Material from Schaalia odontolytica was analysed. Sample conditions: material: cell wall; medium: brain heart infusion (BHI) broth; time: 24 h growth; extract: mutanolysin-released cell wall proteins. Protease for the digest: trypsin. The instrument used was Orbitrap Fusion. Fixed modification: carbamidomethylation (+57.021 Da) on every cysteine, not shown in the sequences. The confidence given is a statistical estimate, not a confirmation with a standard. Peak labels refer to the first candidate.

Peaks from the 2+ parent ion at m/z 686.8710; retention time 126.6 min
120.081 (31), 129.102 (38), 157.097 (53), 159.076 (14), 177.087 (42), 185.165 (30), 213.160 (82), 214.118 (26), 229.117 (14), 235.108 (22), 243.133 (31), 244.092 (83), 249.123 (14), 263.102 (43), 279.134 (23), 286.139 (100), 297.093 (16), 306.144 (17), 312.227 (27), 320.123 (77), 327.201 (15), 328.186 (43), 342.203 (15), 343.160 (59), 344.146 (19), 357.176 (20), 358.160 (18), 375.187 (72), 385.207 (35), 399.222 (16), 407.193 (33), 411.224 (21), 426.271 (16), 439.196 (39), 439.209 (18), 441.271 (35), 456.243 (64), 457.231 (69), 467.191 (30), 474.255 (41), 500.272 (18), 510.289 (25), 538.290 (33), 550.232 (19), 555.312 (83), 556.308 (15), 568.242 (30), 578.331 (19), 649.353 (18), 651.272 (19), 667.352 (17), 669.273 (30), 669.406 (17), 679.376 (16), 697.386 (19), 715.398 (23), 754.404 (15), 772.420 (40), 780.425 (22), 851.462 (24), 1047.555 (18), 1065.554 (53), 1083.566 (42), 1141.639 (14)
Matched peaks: 177.09 = y2, 715.40 = y8, 772.42 = y9, 157.10 = b2, 286.14 = b3, 399.22 = b4, 500.27 = b5, 1083.57 = b12, 159.08 = y2-H2O, 697.39 = y8-H2O, 754.40 = y9-H2O, 1065.55 = b12-H2O, 129.10 = a2, 342.20 = internal VEI, 357.18 = internal TTGP
Peptide: GVEITTGPLGTGIAS (80%) / GVELTTGPLGTGLAS (20%)
Neutral mass: 1371.727 Da